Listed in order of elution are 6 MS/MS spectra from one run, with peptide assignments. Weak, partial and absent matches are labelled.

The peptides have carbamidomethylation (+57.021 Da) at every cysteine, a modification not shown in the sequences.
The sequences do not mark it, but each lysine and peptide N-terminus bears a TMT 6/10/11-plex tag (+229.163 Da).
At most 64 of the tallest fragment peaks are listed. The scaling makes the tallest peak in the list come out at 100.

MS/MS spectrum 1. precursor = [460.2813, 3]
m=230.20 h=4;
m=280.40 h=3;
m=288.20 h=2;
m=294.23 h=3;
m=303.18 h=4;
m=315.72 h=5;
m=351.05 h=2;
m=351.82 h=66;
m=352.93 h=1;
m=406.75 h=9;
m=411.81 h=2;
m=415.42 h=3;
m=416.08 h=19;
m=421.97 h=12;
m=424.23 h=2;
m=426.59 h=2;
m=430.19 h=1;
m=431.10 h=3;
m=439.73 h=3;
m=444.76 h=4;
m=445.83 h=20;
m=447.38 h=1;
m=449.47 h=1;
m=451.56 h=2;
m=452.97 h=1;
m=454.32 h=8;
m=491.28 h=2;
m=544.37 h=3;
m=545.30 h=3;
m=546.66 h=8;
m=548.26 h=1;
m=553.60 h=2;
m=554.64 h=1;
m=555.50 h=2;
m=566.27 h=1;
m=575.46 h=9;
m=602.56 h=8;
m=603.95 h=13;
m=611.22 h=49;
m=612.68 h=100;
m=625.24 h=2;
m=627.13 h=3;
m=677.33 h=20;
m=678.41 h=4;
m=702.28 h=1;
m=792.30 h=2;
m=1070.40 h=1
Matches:
#1 PARFSFRLR, 75%
Assignments: y7^2+ = 491.28; b7^2+ = 546.66; b8^2+ = 602.56; parent-H2O^3+ = 454.32

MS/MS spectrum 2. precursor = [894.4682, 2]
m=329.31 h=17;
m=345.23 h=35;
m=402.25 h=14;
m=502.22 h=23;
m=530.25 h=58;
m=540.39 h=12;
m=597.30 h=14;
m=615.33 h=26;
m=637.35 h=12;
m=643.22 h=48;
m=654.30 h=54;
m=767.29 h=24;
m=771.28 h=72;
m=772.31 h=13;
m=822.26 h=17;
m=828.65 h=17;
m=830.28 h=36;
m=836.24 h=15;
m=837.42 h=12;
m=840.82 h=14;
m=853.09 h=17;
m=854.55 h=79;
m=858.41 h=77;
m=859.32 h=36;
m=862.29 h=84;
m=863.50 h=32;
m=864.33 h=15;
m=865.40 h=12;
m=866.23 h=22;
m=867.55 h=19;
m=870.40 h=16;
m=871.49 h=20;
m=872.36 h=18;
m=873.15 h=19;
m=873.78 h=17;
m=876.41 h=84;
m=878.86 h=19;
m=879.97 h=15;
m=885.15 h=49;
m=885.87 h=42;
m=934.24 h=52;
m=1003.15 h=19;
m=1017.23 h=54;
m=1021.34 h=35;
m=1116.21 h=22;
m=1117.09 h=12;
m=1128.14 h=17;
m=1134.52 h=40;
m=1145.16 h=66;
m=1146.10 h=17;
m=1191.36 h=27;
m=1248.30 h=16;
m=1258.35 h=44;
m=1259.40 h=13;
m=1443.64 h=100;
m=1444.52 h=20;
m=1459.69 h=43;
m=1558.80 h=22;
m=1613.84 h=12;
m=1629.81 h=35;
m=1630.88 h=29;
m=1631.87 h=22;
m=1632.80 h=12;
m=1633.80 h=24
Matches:
#1 N(deam)GQIQYSIGGPNPGR, 99%
Molecular formula: C74[13C]4H123N22[15N]O25
Error: +3.0 ppm
Order not fixed by the main ion series: P11-N12, P13-G14
Assignments: y3 = 329.31; y5 = 540.39; y6 = 597.30; y7 = 654.30; y8 = 767.29; y9 = 854.55; y10 = 1017.23; y11 = 1145.16; y12 = 1258.35; y14 = 1443.64; b1 = 345.23; b2 = 402.25; b3 = 530.25; b4 = 643.22; b5 = 771.28; b6 = 934.24; b7 = 1021.34; b8 = 1134.52; b9 = 1191.36; b10 = 1248.30; b12 = 1459.69; b14 = 1613.84; y9-H2O = 836.24; a3 = 502.22; a4 = 615.33; parent-H2O^2+ = 885.15; b5 13C = 772.31; y11 13C = 1146.10; y12 13C = 1259.40; y14 13C = 1444.52

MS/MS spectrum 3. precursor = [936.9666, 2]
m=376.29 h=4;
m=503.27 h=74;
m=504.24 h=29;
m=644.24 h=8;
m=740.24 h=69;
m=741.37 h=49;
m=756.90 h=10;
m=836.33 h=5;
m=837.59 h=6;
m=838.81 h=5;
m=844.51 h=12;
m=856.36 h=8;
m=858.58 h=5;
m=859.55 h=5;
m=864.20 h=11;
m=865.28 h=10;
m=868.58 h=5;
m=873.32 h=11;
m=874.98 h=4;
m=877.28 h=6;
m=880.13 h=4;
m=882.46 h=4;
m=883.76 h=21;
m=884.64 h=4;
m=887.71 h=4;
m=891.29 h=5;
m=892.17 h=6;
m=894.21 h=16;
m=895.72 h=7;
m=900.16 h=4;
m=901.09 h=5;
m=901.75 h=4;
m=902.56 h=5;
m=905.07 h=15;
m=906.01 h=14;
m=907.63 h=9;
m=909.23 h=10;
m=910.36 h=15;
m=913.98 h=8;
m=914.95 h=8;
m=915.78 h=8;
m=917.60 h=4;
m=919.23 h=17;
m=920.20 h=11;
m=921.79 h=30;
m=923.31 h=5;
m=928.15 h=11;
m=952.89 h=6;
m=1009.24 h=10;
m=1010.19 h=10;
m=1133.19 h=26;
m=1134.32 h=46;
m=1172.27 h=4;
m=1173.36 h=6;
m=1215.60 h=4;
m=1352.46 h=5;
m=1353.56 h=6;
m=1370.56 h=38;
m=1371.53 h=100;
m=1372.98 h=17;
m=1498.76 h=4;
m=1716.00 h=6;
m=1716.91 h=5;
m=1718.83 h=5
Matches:
#1 GTDPTYGPN(deam)GCFK, 95%
Molecular formula: C77[13C]8H127N17[15N]2O26S
Error: +3.0 ppm
Order not fixed by the main ion series: G1-D3, P4-Y6, G7-N9, G10-F12
Assignments: y1 = 376.29; y4 = 740.24; y7 = 1009.24; y10 = 1370.56; b3 = 503.27; b6 = 864.20; b9 = 1133.19; y10-H2O = 1352.46; y10-NH3 = 1353.56; b10-NH3 = 1173.36; a6 = 836.33; parent-H2O^2+ = 928.15; b3 13C = 504.24

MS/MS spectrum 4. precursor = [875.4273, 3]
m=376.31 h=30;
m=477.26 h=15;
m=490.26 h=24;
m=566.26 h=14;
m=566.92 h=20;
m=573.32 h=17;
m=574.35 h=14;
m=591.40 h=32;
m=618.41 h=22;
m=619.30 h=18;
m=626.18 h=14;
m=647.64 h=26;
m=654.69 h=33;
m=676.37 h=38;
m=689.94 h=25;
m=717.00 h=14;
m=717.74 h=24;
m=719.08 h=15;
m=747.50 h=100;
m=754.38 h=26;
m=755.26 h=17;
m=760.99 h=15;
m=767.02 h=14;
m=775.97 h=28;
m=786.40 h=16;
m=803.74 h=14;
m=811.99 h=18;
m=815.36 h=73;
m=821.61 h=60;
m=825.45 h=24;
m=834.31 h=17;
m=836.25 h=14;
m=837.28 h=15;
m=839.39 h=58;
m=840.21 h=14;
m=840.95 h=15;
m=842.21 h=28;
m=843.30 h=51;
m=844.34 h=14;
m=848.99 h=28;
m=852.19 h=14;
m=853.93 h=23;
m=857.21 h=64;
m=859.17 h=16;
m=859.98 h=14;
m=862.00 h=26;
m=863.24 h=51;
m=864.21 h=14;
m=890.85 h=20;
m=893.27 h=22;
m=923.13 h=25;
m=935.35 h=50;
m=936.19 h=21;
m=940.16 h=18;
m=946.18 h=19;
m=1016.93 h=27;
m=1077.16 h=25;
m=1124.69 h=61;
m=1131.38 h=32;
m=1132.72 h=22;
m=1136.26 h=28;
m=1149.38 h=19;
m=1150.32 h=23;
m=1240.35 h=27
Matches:
#1 TQFNNNEYSQDLDAYNTK isolated at M+1, 70%
Assignments: y1 = 376.31; y2 = 477.26; y3 = 591.40; y4 = 754.38; y5 = 825.45; b5 = 834.31; b8 = 1240.35; b14^2+ = 935.35; b15^2+ = 1016.93; b17^2+ = 1124.69; y3-H2O = 573.32; y4 13C = 755.26

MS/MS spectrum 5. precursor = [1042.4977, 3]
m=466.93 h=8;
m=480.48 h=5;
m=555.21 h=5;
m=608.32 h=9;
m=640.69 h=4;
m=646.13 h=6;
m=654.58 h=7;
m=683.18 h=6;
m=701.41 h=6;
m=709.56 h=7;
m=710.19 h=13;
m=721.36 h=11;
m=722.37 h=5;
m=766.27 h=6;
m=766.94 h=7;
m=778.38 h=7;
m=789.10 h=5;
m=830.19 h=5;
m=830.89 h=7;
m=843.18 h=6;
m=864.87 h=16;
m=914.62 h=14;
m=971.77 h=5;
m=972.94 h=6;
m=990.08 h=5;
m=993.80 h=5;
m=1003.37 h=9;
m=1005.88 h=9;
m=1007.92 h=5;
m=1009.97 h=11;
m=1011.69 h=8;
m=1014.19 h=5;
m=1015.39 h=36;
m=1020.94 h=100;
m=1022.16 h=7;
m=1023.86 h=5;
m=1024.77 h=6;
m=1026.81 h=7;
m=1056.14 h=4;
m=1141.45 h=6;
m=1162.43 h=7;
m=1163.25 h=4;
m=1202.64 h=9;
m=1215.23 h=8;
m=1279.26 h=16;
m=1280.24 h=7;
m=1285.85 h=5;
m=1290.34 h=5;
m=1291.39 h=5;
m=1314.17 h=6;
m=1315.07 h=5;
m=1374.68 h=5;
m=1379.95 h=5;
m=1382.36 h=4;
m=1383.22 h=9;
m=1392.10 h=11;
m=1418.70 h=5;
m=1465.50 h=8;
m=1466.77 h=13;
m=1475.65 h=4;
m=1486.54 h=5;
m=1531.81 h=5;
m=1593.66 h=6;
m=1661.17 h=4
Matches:
#1 IHQIGPGMVQQIQSVCM(ox)ECQGHGER isolated at M+1, 99%
Molecular formula: C125[13C]4H211N40[15N]O41S4
Order not fixed by the main ion series: H2-Q3, P6-G7, M8-V9, S14-V15, M17-E18, G21-E24
Assignments: y5 = 555.21; y6 = 683.18; y7 = 843.18; y10 = 1279.26; y12 = 1465.50; y13 = 1593.66; y21^2+ = 1202.64; y24^2+ = 1392.10; b3 = 608.32; b4 = 721.36; b5 = 778.38; b7^2+ = 466.93; b9 = 1162.43; b11 = 1418.70; b11^2+ = 710.19; b12 = 1531.81; b12^2+ = 766.27; b16^2+ = 1003.37; b18^2+ = 1141.45; b24^2+ = 1475.65; b14-H2O^2+ = 864.87; b15-H2O^2+ = 914.62; b24-H2O^2+ = 1466.77; b4 13C = 722.37; b9 13C = 1163.25; y10 13C = 1280.24

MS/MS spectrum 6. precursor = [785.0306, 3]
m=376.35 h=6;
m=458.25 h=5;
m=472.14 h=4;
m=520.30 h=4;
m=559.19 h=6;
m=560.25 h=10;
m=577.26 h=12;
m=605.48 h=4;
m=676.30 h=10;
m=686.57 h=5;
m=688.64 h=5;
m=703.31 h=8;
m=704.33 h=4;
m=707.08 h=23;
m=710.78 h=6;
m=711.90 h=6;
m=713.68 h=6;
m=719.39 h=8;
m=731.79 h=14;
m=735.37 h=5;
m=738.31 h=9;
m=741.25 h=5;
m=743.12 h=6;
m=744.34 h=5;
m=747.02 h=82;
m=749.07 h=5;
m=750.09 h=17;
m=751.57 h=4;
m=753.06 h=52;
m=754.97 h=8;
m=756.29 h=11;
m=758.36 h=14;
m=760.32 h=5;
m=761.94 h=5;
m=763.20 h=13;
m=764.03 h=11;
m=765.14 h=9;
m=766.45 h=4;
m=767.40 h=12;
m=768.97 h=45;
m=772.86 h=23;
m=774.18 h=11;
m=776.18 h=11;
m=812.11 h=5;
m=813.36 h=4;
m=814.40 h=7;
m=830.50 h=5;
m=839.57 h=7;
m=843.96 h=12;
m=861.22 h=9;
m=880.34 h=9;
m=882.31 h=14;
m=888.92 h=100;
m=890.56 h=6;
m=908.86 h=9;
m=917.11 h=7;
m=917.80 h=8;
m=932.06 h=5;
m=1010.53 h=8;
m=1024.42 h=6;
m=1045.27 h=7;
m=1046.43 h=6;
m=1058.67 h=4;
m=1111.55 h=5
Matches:
#1 VYINYYDM(ox)NAANVGWNNS, 90%
Molecular formula: C102[13C]4H150N25[15N]O33S
Error: +0.7 ppm
Peptide ends: one end was not made by the enzyme
Order not fixed by the main ion series: V1-I3, Y6-A10, A11-N12, N16-S18
Assignments: y4 = 520.30; y5 = 577.26; y6 = 676.30; y8 = 861.22; b3 = 605.48; b4 = 719.39; b5 = 882.31; b10^2+ = 747.02; b13^2+ = 888.92; b14^2+ = 917.80; b15^2+ = 1010.53; y5-H2O = 559.19

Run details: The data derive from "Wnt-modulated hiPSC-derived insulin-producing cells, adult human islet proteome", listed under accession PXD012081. Organism: Homo sapiens. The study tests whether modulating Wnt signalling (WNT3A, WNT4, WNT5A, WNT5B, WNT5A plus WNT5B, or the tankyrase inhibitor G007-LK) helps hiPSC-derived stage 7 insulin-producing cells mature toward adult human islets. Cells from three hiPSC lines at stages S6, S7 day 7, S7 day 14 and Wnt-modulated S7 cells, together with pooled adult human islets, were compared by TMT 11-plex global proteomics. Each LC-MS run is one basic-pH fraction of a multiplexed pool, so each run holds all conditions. The peptides result from digestion with trypsin. Instrument: Orbitrap Fusion, CID. MS2 resolution: low (0.5 m/z tolerance).